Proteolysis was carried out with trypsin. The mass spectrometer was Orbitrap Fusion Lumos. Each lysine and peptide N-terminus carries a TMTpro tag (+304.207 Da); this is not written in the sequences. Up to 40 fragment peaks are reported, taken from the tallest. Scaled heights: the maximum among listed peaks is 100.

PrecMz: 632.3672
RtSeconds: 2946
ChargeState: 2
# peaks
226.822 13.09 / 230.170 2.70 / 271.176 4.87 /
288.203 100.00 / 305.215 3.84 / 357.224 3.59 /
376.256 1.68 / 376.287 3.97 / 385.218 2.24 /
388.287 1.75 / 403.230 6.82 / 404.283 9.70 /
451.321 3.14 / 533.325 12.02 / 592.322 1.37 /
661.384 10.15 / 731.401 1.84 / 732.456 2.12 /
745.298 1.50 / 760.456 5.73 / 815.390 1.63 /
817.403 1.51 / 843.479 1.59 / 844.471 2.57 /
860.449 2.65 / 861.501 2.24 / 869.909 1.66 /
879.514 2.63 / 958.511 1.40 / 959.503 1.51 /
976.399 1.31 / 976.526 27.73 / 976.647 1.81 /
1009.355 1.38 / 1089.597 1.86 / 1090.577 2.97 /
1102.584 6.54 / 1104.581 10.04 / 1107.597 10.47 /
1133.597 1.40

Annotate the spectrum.
288.203 (y2 +LR) | 403.230 (y3 +N[Deamidated]) | 731.401 (y6 +QVT) | 860.449 (y7 +E) | 404.283 (b1 +V) | 533.325 (b2 +E) | 661.384 (b3 +Q) | 760.456 (b4 +V) | 861.501 (b5 +T) | 976.526 (b6 +N[Deamidated]) | 271.176 (y2-NH3) | 385.218 (y3-H2O) | 844.471 (b5-NH3) | 958.511 (b6-H2O) | 959.503 (b6-NH3) | 376.287 (a1) | 732.456 (a4) | 305.215 (whole tag)

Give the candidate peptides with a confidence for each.
VEQVTN[Deamidated]LR (prob. 0.99)

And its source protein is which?
Large ribosomal subunit protein uL10 (rplJ, Q6MJ05), residues 40 to 47.